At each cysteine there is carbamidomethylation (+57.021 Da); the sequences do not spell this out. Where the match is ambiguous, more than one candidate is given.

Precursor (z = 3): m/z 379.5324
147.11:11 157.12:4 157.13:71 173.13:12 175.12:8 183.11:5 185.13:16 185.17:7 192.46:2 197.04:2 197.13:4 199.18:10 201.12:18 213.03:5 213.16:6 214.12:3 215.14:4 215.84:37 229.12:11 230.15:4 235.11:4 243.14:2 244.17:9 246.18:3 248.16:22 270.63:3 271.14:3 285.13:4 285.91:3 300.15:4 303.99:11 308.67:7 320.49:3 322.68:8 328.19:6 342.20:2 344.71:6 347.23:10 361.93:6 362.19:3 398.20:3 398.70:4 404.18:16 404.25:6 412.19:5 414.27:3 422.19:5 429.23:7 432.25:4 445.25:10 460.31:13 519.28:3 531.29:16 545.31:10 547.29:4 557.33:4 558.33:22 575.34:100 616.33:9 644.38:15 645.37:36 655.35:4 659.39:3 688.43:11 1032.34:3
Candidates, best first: {"HFHVPDTGVK": 0.90}
Modified residues: none
Chemical formula: C52H77N15O14
Error: -1.8 ppm
Explained intensity: 10%
Bonds covered: 7 of 9
Taxon: Bos taurus
Stretches of unproven order: H1-F2, T7-G8
Peaks accounted for: 404.18 is b3-H2O+, 147.11 is y1+, 616.33 is y6+, 308.67 is y6++, 404.25 is y4+, 422.19 is b3+, 285.13 is b2+, 300.15 is y6-NH3++, 519.28 is y5+, 246.18 is y2+

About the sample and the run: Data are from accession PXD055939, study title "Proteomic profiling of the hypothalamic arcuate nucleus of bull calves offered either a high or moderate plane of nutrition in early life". In terms of species, the sample is from Bos taurus. Sample conditions: material: hypothalamic arcuate nucleus. The protease here was trypsin. Fragmentation was carried out by HCD, with Q Exactive HF as the instrument.